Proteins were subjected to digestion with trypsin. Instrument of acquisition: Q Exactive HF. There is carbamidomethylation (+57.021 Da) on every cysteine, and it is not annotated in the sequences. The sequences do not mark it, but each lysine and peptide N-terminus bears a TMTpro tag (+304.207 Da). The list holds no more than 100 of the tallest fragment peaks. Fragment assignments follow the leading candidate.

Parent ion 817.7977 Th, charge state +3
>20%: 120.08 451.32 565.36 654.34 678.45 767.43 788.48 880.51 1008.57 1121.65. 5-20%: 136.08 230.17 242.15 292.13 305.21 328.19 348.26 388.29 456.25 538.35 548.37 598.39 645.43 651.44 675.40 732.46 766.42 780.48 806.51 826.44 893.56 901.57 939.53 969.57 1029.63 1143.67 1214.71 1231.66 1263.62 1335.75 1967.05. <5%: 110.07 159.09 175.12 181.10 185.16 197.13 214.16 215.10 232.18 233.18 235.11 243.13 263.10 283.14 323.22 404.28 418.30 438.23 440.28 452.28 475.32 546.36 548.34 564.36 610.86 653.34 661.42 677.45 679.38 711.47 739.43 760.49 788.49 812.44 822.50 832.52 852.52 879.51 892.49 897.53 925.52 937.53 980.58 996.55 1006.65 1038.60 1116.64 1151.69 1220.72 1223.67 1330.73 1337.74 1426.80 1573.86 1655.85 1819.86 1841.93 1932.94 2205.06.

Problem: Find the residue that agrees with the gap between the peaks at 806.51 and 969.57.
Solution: Between the peaks lies a gap of 163.06, matching tyrosine (Y), for which the residue mass is 163.06.

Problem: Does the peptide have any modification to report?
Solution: No, none to report.

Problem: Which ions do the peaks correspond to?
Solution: 767.43 = b4, 880.51 = b5, 1008.57 = b6, 565.36 = y2, 451.32 = y1, 654.34 = b3, 678.45 = y3, 1121.65 = b7, 120.08 = F immonium, 136.08 = Y immonium, 242.15 = internal-IQ, 806.51 = y4, 969.57 = y5, 1335.75 = b9, 305.21 = cleaved tag, 1231.66 = y7, 292.13 = internal-YQ, 328.19 = internal-LVD, 456.25 = internal-QLVD, 1220.72 = b8, 214.16 = internal-IQ-CO, 1426.80 = y9-NH3, 852.52 = a5, 452.28 = b1, 1116.64 = y6, 548.34 = y2-NH3, 788.49 = y4-H2O, 235.11 = internal-DF-CO, 980.58 = a6, 661.42 = y3-NH3, 739.43 = a4, 1330.73 = y8, 263.10 = internal-DF, 215.10 = internal-VD

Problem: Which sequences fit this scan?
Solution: {"FSDLIQLVDFYQLNK": "99%"}